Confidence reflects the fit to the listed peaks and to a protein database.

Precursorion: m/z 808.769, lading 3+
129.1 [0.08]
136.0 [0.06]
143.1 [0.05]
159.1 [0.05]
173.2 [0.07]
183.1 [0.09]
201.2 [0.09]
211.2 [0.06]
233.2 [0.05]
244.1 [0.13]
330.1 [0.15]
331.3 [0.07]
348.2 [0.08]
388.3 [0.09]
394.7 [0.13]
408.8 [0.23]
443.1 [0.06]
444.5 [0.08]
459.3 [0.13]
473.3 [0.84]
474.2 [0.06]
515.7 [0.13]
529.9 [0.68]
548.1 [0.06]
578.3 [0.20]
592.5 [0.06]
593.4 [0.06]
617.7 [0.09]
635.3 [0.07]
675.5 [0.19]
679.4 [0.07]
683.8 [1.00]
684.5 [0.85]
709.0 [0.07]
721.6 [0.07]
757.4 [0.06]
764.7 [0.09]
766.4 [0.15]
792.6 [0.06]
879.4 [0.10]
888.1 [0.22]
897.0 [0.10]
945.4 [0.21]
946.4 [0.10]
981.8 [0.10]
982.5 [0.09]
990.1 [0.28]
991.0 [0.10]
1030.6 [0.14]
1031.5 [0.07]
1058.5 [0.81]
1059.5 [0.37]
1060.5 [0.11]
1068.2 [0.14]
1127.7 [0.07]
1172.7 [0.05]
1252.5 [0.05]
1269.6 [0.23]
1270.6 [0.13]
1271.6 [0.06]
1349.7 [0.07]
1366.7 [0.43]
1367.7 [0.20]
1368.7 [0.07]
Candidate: GIPRSPAHELPPSQEALRLLEN (90%)
Modifications: none | Monoisotopic mass: 2423.2921 Da | Share of listed intensity explained: 58% | Protein: SLIT-ROBO Rho GTPase-activating protein 2 (Srgap2, A0A087WNM1) | Position in protein: 837-858 | Species: Mus musculus | Precursor neutral mass: 2423.285 Da | Order taken from the database: G1-I2, P3-A7, S13-A16, L17-N22
Interpreted peaks: 757.4 [y6] | 1172.7 [y10] | 1269.6 [y11] | 635.3 [y11^2] | 1366.7 [y12] | 683.8 [y12^2] | 1127.7 [y20^2] | 679.4 [b7] | 408.8 [b8^2] | 945.4 [b9] | 473.3 [b9^2] | 1058.5 [b10] | 529.9 [b10^2] | 578.3 [b11^2] | 1252.5 [b12] | 244.1 [y2-H2O] | 1349.7 [y12-NH3] | 617.7 [b12-H2O^2] | 143.1 [a2] | 1030.6 [a10] | 946.4 [b9 isotope] | 1059.5 [b10 isotope] | 1270.6 [y11 isotope] | 1367.7 [y12 isotope]

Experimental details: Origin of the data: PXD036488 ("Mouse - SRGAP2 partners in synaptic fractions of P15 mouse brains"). Taxonomy: Mus musculus. Protein digestion was performed with trypsin. Fragment spectra were generated by HCD and measured on Orbitrap Fusion. Expect fragment mass errors of up to 0.5 m/z.